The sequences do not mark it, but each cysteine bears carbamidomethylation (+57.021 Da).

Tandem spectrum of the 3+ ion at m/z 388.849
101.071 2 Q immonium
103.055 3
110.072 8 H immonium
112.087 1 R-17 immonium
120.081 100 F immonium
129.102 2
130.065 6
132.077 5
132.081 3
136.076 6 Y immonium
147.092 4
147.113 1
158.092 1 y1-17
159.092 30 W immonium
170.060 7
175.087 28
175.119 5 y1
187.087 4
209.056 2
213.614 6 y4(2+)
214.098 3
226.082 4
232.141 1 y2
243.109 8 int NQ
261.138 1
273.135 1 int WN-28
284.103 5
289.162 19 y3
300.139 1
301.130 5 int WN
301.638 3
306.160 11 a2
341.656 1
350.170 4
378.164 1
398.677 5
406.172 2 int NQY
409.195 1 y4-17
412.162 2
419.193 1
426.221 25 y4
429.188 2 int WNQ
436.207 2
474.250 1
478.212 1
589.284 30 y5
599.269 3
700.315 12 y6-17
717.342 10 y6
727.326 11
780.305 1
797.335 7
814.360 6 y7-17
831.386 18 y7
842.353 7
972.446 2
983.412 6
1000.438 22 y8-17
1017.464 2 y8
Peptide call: FWNQYHGGR [0.99]
Monoisotopic mass: 1163.5261 Da; Matched intensity: 71%; Protein match: Vitamin K-dependent protein Z (proz.L, A0A1L8HH14); Location: 81-89

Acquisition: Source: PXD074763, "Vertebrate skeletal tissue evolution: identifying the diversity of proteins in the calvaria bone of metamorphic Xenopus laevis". Sample origin: Xenopus laevis. Experimental condition: material: calvaria bone (frontoparietal); time: stage NF60 (metamorphic tadpole). The digestion used trypsin. Run on Q Exactive HF-X. Fragment m/z values are singly charged equivalents where a charge could be assigned, and as recorded otherwise.